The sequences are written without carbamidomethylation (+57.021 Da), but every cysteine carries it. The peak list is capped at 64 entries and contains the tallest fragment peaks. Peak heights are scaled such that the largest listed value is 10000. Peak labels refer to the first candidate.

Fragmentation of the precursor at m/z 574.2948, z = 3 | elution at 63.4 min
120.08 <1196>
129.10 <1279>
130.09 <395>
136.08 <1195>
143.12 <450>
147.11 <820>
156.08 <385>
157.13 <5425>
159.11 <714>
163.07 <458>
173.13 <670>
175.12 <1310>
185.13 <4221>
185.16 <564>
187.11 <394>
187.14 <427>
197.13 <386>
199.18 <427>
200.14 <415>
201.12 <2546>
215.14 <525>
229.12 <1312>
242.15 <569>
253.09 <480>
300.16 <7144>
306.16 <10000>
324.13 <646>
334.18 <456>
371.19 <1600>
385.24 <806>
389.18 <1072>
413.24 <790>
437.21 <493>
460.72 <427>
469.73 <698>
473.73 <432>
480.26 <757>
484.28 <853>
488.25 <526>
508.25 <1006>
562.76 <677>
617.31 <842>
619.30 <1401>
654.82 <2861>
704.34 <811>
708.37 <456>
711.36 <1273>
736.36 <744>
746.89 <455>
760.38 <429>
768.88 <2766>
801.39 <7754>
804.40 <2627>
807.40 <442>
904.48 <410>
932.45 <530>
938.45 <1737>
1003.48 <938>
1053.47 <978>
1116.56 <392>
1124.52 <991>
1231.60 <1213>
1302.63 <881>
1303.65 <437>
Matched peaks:
175.12 y1
306.16 y2
617.31 y5
704.34 y6
801.39 y7
938.45 y8
469.73 y8(2+)
1053.47 y9
1124.52 y10
562.76 y10(2+)
619.30 y11(2+)
654.82 y12(2+)
711.36 y13(2+)
768.88 y14(2+)
804.40 y15(2+)
185.13 b2
300.16 b3
413.24 b4
484.28 b5
708.37 b14(2+)
460.72 y8-H2O(2+)
157.13 a2
385.24 a4
197.13 PV internal
201.12 DI-CO internal
229.12 DI internal
253.09 DH internal
324.13 ADH internal
371.19 ADIA internal
437.21 LADH internal
Suggested sequence: IADIALADHPSPVDMR - confident
Modified residues: none | Chemical formula: C74H121N21O24S | Matched intensity: 75% | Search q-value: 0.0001 | Species: Giardia intestinalis | Order not shown by the fragments: P12-D14

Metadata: Sample origin: Giardia lamblia ATCC 50803. Experimental condition: material: trophozoite cells; medium: TYI-S-33; strain: WB-C6; genotype: parental, metronidazole sensitive. Protein digestion was performed with trypsin. Data were collected with HCD fragmentation on Q Exactive Plus.